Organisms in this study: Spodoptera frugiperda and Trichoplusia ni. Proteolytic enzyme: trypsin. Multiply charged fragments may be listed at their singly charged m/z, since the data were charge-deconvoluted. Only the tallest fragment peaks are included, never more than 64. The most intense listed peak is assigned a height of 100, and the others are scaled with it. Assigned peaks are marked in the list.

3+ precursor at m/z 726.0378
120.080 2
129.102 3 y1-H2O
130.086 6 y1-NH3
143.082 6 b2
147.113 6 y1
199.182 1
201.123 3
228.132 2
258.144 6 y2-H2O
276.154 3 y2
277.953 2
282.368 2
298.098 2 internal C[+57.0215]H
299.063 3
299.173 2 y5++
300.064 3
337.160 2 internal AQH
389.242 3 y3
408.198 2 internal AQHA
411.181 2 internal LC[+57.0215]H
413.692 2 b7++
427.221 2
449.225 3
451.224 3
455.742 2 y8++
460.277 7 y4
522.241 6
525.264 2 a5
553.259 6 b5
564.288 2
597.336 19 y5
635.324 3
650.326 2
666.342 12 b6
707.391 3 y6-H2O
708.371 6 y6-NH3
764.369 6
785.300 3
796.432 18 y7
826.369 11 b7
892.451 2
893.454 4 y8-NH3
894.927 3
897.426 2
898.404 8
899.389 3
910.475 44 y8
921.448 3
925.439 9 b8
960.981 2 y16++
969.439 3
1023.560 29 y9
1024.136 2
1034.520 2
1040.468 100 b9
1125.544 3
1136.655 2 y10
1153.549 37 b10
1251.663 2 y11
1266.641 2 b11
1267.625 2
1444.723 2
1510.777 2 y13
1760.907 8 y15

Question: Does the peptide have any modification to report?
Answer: Yes: carbamidomethylation on C4 and carbamidomethylation on C7.

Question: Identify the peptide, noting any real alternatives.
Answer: AALC[+57.0215]HLC[+57.0215]VDILNAQHALEK (confident)

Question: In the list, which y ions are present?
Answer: y1, y2, y3, y4, y5, y7, y8, y9, y10, y11, y13, y15 and y16.

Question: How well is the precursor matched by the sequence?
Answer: Taking 726.0382 as the calculated m/z, the error equals -0.6 ppm.